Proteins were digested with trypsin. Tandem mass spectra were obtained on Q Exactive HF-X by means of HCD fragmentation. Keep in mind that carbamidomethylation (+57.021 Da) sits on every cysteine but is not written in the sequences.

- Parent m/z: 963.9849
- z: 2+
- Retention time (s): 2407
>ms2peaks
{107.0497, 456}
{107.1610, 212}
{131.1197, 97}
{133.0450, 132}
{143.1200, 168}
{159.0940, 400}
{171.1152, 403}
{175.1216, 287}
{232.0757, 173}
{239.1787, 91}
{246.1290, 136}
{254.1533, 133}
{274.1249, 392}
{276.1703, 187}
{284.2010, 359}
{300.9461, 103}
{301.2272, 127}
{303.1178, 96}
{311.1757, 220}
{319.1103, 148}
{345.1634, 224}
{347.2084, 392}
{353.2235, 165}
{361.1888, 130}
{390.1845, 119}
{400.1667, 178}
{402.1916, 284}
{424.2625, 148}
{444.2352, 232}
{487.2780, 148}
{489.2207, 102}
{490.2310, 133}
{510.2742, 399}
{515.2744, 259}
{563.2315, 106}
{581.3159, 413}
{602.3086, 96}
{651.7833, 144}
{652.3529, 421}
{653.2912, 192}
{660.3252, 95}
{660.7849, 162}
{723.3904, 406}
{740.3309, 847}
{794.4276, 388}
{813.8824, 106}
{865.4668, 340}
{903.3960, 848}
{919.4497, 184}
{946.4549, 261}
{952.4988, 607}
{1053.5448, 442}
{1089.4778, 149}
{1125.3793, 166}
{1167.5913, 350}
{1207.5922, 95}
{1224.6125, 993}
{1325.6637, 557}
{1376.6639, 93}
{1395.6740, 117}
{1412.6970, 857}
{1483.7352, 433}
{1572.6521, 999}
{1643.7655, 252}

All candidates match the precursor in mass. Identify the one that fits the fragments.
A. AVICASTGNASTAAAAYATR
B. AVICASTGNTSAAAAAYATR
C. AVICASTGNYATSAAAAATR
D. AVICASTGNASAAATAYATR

B (AVICASTGNTSAAAAAYATR).

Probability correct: 99%
Annotated peaks: y1 at 175.12 | y2 at 276.17 | y3 at 347.21 | y4 at 510.27 | y5 at 581.32 | y6 at 652.35 | y7 at 723.39 | y8 at 794.43 | y9 at 865.47 | y10 at 952.50 | y11 at 1053.54 | y12 at 1167.59 | y13 at 1224.61 | y14 at 1325.66 | y15 at 1412.70 | y16 at 1483.74 | y17 at 1643.77 | b2 at 171.12 | b3 at 284.20 | b4 at 444.24 | b5 at 515.27 | b6 at 602.31 | y13-NH3 at 1207.59 | y15-NH3 at 1395.67 | a2 at 143.12 | a5 at 487.28 | internal IC-CO at 246.13 | internal IC at 274.12 | internal CAS at 319.11 | internal ICA at 345.16 | imm. C(cam) at 133.05